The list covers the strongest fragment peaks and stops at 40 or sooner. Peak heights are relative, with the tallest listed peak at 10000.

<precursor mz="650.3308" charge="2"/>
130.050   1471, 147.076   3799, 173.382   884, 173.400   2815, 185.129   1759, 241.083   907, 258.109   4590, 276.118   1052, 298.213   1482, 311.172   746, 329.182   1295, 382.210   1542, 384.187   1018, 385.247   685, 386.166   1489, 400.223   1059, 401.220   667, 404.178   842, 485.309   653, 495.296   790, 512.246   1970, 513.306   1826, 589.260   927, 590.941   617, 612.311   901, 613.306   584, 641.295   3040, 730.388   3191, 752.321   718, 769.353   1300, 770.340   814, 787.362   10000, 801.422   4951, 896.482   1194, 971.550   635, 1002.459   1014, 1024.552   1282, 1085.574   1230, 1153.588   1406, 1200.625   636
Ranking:
1. LAISQPTGGAQEQ | 99%
Mods: none | Elemental formula: C54H90N16O21 | Calculated monoisotopic mass: 1298.6466 Da | Precursor error: +0.3 ppm | Intensity explained: 66% | Bond coverage: 8 of 12 | Protein match: Uncharacterized protein (FEAC_30370, A0A0D8FPM5) | Residues: 175-187 | Organism: Ferrimicrobium acidiphilum | Observed mass: 1298.647 Da
Fragment ions:
147.076,y1
276.118,y2
404.178,y3
589.260,y6
787.362,y8
1002.459,y10
185.129,b2
298.213,b3
385.247,b4
513.306,b5
896.482,b10
1024.552,b11
1153.588,b12
130.050,y1-NH3
258.109,y2-H2O
386.166,y3-H2O
769.353,y8-H2O
770.340,y8-NH3
495.296,b5-H2O
485.309,a5
311.172,ISQ-H2O internal
329.182,ISQ internal
384.187,QPTG internal
400.223,AISQ internal
512.246,PTGGAQ internal

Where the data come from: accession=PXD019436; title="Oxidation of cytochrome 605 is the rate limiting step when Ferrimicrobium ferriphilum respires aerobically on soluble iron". The sample is from Ferrimicrobium acidiphilum DSM 19497. Recorded for this sample: run type: fraction series; strain: DSM 19497; material: cells; fraction: basic reverse phase fraction 05. enzyme=trypsin. Spectra were acquired by HCD fragmentation; the instrument was Orbitrap Fusion.